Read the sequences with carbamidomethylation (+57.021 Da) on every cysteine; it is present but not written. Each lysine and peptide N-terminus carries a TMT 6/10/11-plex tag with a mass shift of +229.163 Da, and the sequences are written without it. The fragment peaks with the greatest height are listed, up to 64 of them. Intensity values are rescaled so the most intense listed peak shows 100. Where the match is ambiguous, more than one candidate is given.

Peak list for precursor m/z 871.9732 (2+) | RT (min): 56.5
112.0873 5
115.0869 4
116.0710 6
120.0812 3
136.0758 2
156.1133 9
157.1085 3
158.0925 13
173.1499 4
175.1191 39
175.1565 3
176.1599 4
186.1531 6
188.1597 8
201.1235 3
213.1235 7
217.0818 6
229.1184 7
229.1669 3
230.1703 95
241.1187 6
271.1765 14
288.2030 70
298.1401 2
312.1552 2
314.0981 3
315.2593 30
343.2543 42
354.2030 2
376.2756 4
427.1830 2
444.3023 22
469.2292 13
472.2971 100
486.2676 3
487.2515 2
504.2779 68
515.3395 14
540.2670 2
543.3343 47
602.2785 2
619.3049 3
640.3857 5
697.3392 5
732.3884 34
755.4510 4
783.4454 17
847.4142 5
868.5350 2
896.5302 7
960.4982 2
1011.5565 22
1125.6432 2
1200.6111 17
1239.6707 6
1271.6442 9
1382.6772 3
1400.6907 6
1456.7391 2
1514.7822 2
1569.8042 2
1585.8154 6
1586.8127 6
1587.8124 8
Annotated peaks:
mz,ion
175.1191,y1 +R
288.2030,y2 +L
504.2779,y4 +SE
619.3049,y5 +D
732.3884,y6 +L
847.4142,y7 +D
960.4982,y8 +L
1200.6111,y10 +PE[Methyl]
1271.6442,y11 +A
1400.6907,y12 +E
343.2543,b1 +L
472.2971,b2 +E
543.3343,b3 +A
640.3857,b4 +P
783.4454,b5 +E[Methyl]
896.5302,b6 +L
1011.5565,b7 +D
1239.6707,b9 +LD
157.1085,y1-18
158.0925,y1-17
271.1765,y2-17
486.2676,y4-18
487.2515,y4-17
602.2785,y5-17
1382.6772,y12-18
315.2593,a1
444.3023,a2
515.3395,a3
755.4510,a5
868.5350,a6
201.1235,int. LD-28
213.1235,int. PE[Methyl]-28
217.0818,int. SE
229.1184,int. LD
241.1187,int. PE[Methyl]
298.1401,int. EAP
312.1552,int. APE[Methyl]
354.2030,int. PE[Methyl]L
469.2292,int. PE[Methyl]LD
697.3392,int. PE[Methyl]LDLD
112.0873,imm R-17
230.1703,intact tag
Shortlist: {"LEAPE[Methyl]LDLDSELR": 0.90}
PTMs: methylation on E5; Elemental formula: C73[13C]4H128N17[15N]O27; Precursor error: +1.0 ppm; Bond coverage: 11 of 12; Protein match: Titin (Ttn, A2ASS6); Position in protein: 25808-25820; Species: Mus musculus

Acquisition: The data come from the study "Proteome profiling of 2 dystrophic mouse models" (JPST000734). Source species: Mus musculus. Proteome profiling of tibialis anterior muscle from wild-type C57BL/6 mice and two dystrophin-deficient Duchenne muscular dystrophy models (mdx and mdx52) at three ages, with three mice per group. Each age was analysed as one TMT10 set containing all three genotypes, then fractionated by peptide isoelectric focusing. Experimental condition: strain: C57BL/6 background; material: tibialis anterior muscle; health: mixed: healthy and Duchenne muscular dystrophy models; multiplexed genotypes: wild type, mdx, mdx52 (3 mice each); fraction: IEF fraction 09. The enzyme used for digestion was trypsin. Instrument: Q Exactive; fragmentation: HCD.